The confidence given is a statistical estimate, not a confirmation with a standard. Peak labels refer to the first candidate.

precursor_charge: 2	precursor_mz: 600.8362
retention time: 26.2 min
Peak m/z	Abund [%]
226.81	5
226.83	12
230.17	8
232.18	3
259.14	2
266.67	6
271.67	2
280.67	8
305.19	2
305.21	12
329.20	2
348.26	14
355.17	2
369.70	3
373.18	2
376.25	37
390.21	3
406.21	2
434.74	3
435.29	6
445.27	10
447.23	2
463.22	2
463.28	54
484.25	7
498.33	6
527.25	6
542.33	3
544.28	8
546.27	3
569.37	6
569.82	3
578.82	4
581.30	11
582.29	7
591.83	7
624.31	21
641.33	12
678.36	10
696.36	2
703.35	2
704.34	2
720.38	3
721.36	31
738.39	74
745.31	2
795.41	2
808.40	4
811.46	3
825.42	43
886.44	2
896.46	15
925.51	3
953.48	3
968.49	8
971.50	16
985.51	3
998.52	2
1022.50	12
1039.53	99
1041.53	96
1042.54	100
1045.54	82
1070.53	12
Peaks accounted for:
390.21  y4+
447.23  y5+
544.28  y6+
641.33  y7+
738.39  y8+
369.70  y8++
825.42  y9+
376.25  b1+
463.28  b2+
811.46  b6+
925.51  b8+
259.14  y2-NH3+
373.18  y4-NH3+
527.25  y6-NH3+
624.31  y7-NH3+
720.38  y8-H2O+
721.36  y8-NH3+
808.40  y9-NH3+
445.27  b2-H2O+
542.33  b3-H2O+
348.26  a1+
435.29  a2+
591.83  p-H2O++
406.21  internal PPPGG
305.21  tag ion
ID: [TMTpro]-ASPPPGGGTR
Conf.: firm
Elemental formula: C45[13C]7H86N14[15N]2O16; Mass error: -0.4 ppm; Explained intensity: 39%; Bonds covered: 7 of 9; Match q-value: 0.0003; Organism: Bdellovibrio bacteriovorus; Observed mass: 1199.658 Da

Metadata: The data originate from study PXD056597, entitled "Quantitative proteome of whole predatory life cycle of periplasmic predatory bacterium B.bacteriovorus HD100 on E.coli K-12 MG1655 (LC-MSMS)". Taxon: Bdellovibrio bacteriovorus HD100. Sample conditions: strain: HD100 and K-12 MG1655; material: cell pellet; genotype: wild type; medium: Ca/HEPES buffer. Protease: trypsin. These spectra were measured on Orbitrap Fusion Lumos.